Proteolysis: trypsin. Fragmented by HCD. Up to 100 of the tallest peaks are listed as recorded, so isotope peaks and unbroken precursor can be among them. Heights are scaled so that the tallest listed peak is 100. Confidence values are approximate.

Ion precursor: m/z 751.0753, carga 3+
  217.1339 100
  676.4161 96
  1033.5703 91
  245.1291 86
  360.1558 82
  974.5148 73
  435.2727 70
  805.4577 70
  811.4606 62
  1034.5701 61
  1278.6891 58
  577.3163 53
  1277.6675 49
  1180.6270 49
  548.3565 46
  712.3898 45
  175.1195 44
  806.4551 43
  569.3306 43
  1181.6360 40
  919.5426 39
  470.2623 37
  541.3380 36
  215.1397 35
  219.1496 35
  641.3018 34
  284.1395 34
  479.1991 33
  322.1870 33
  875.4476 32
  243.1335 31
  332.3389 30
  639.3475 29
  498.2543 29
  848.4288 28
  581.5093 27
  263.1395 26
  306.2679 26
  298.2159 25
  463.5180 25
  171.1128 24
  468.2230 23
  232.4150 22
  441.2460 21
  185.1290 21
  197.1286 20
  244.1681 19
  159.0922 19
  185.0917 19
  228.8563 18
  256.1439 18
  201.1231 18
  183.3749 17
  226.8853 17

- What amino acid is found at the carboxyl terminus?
  Arginine, i.e. R.

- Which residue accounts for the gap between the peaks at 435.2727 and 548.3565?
  The step is 113.0838; leucine or isoleucine (L/I) has residue mass 113.0841 and matches it.

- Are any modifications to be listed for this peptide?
  Modifications to report: none.

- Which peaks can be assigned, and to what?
  y1 +R (175.1195); y2 +F (322.1870); y3 +I (435.2727); y4 +I (548.3565); y5 +Q (676.4161); y6 +E (805.4577); y8 +DL (1033.5703); y9 +F (1180.6270); y10++ +P (639.3475); b2 +VP (197.1286); b6 (569.3306); b8 +IE (811.4606); b9 +Y (974.5148); a6 (541.3380); int. PFD (360.1558); int. PTTGI (470.2623); y6 isotope (806.4551); y8 isotope (1034.5701); y9 isotope (1181.6360)

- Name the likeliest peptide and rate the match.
  VPTTGIIEYPFDLEQIIFR, 0.99

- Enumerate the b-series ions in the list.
  b2, b6, b8 and b9.

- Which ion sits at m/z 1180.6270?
  m/z 1180.6270 is due to y9, that is, the last 9 residues (FDLEQIIFR), charge 1+.